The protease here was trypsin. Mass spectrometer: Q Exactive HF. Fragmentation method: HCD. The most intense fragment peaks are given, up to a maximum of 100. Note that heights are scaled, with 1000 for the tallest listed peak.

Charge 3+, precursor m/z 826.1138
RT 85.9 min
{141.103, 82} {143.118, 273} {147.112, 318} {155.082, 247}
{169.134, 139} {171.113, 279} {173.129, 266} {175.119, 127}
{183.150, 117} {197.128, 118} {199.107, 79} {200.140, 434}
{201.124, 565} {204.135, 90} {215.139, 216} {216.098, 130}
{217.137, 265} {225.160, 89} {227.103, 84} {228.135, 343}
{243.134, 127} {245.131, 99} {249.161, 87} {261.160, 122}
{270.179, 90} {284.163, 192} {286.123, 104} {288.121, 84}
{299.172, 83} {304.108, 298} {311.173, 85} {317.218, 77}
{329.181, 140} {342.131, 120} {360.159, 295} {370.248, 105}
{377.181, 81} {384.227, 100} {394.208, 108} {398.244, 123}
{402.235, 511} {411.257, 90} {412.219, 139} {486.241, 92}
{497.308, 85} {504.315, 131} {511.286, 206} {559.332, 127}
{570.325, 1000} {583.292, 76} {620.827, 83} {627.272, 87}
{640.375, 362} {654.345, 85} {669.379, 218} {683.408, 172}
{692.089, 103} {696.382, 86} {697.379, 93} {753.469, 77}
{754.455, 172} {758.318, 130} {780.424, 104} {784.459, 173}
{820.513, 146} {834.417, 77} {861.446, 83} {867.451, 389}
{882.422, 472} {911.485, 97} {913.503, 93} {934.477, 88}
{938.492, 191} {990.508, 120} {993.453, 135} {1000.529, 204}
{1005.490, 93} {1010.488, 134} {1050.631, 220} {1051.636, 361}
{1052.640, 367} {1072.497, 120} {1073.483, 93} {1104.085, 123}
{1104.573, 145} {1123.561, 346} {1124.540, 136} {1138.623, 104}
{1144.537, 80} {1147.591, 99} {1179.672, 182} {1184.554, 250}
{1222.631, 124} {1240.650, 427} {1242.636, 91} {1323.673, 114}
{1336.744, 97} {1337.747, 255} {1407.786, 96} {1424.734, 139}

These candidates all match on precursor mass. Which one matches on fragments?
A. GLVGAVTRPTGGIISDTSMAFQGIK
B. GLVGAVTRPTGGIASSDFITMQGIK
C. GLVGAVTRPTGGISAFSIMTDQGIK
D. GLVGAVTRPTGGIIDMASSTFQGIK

The answer is D. b and y ions that find a matching peak: 11 for A, 12 for B, 12 for C and 15 for D.

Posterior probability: 0.99
Fragment annotation:
867.45 y8+
147.11 y1+
171.11 b2+
143.12 a2+
1184.55 y11+
938.49 y9+
1179.67 b13+
754.46 b8+
1104.09 y22++
398.24 b5+
990.51 y19++
780.42 y7+
1407.79 b15+
270.18 b3+
934.48 b20-NH3++
497.31 b6+
317.22 y3+